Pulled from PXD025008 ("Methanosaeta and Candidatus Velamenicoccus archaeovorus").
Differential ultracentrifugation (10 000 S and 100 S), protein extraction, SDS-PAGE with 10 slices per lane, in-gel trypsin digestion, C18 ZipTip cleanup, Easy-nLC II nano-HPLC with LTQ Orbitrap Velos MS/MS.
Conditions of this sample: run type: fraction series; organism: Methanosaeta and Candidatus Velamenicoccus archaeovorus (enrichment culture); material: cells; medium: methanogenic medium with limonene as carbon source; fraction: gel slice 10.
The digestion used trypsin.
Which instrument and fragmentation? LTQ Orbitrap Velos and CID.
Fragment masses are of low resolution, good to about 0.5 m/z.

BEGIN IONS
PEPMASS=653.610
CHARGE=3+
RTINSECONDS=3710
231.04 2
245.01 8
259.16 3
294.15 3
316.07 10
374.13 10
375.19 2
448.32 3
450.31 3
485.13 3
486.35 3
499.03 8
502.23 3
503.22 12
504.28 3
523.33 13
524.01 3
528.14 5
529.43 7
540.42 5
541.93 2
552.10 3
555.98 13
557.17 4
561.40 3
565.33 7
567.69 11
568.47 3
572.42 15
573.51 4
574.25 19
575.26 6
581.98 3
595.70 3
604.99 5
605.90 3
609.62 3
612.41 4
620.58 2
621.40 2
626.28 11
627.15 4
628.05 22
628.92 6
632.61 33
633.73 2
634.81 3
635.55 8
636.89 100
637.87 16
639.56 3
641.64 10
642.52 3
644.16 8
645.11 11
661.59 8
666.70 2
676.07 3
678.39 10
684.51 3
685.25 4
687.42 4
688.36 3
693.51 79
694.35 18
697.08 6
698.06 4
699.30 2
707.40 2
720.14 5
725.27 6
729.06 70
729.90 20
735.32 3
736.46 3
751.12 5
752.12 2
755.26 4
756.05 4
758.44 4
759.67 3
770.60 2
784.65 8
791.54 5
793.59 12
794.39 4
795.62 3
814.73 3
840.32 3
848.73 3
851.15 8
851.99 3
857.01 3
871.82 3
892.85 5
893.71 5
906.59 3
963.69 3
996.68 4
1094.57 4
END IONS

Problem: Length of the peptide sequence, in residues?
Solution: It contains 15 residues.

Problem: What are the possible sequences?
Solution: [Gln->pyro-Glu]-QFDEAIEM[Oxidation]THHMWER
Estimated probability: 99%

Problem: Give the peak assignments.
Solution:
  636.89 y9++
  693.51 y10++
  729.06 y11++
  628.05 y9-H2O++
  574.25 b5
  572.42 y8++
  503.22 b4
  793.59 y12++
  567.69 y13+++
  374.13 b3
  851.15 y13++
  784.65 y12-H2O++
  575.26 b5 M+1
  687.42 b6
  758.44 y5
  259.16 b2
  504.28 b4 M+1
  621.40 y4
  375.19 b3 M+1

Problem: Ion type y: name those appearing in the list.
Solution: y4, y5, y8, y9, y10, y11, y12 and y13.

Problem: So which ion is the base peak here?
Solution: That's y9++ at m/z 636.89, in other words the last 9 residues (EMTHHMWER), charge 2+.